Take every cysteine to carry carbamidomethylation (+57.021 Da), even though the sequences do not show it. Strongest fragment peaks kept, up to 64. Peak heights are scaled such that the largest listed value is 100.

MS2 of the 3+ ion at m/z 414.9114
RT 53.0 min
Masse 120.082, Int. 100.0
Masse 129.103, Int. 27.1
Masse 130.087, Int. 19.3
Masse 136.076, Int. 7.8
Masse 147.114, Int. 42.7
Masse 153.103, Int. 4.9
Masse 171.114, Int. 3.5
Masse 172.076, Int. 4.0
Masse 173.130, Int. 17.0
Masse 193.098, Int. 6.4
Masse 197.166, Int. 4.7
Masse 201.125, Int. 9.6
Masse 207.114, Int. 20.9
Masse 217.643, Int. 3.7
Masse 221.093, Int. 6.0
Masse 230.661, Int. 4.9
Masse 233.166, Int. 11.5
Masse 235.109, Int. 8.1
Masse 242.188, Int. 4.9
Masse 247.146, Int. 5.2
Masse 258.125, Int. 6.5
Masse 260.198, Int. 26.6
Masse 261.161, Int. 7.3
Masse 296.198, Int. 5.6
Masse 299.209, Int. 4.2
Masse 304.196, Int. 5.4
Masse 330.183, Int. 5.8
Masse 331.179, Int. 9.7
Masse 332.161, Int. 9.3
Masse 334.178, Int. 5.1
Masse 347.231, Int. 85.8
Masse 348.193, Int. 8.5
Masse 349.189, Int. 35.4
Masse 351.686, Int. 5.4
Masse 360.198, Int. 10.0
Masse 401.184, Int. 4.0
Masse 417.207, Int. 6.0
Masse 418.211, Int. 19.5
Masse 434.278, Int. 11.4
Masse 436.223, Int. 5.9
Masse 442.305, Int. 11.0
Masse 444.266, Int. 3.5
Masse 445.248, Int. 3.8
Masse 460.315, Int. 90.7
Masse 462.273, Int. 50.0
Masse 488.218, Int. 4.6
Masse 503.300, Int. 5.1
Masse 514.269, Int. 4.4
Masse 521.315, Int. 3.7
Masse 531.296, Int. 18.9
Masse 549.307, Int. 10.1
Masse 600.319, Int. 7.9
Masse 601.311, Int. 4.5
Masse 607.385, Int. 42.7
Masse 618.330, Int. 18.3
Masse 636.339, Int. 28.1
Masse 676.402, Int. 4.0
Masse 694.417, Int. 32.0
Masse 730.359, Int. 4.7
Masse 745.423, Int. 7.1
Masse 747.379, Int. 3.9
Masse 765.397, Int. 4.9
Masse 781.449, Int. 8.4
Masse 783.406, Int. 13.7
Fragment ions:
y1+ +K 147.114
y2+ +L 260.198
y3+ +S 347.231
y4+ +L 460.315
y4++ 230.661
y5+ +F 607.385
y5++ 304.196
y6+ +S 694.417
y7+ +S 781.449
b3+ +KGY 349.189
b4+ +L 462.273
b5+ +S 549.307
b6+ +S 636.339
b7+ +F 783.406
y1-H2O+ 129.103
y1-NH3+ 130.087
y2-H2O+ 242.188
y4-H2O+ 442.305
y6-H2O+ 676.402
b3-H2O+ 331.179
b3-NH3+ 332.161
b4-H2O+ 444.266
b4-NH3+ 445.248
b5-H2O+ 531.296
b6-H2O+ 618.330
b7-H2O+ 765.397
a4+ 434.278
a5+ 521.315
int. LS-CO 173.130
int. GY-CO 193.098
int. LS 201.125
int. SF-CO 207.114
int. GY 221.093
int. FL-CO 233.166
int. SF 235.109
int. FL 261.161
int. SFL-H2O 330.183
int. GYL 334.178
int. SFL 348.193
imm(F) 120.082
imm(Y) 136.076
Top hit: KGYLSSFLSLK (high)
Mods: none; Calculated monoisotopic mass: 1241.7020 Da; Precursor error: +8.4 ppm; Matched intensity: 86%; Backbone bonds with an ion: 8 of 10; Protein match: Probable methyltransferase-like protein 25 (METTL25, Q8N6Q8); Position in protein: 185-195; Protein's organism: Homo sapiens; Neutral mass: 1241.712 Da; Stretches of unproven order: K1-Y3

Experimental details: The origin of the sample is Homo sapiens. Precursor fragmentation: HCD.